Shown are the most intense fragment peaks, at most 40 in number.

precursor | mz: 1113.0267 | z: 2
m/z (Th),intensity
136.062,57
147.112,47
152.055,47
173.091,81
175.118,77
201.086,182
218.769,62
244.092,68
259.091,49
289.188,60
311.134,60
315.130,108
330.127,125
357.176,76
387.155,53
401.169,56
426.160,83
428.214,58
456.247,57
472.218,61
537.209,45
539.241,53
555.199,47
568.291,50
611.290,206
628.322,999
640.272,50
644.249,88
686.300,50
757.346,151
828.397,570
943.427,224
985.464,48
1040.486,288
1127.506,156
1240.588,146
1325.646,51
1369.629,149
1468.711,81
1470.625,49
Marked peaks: 175.118 y1+ +R, 628.322 y5+, 828.397 y7+ +AE, 943.427 y8+ +N[+0.9840], 1040.486 y9+ +P, 1127.506 y10+ +S, 1240.588 y11+ +I, 1369.629 y12+ +E, 1468.711 y13+ +V, 201.086 b2+ +AE, 330.127 b3+ +E, 401.169 b4+ +A, 644.249 b7+ +GAD, 757.346 b8+ +L, 985.464 b10+ +VE, 611.290 y5-NH3+, 173.091 a2+, 244.092 int GAD, 259.091 int EE, 315.130 int AGAD, 357.176 int GADL
ID: AEEAGADLVEISPN[+0.9840]AEPPVC[+57.0215]R
Chance of being right: 99%
Mass error: +3.2 ppm; Backbone bonds with an ion: 13 of 20; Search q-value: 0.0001; Species: Proteus mirabilis; Observed mass: 2224.039 Da

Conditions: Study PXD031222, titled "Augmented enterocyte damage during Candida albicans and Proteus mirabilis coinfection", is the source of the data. Organisms in this study: Candida albicans and Proteus mirabilis HI4320. Sample details: strain: HI4320; medium: KBM cell culture medium; treatment: none (unconditioned medium); time: 5 h. Enzyme: trypsin. Note that the instrument was Q Exactive HF.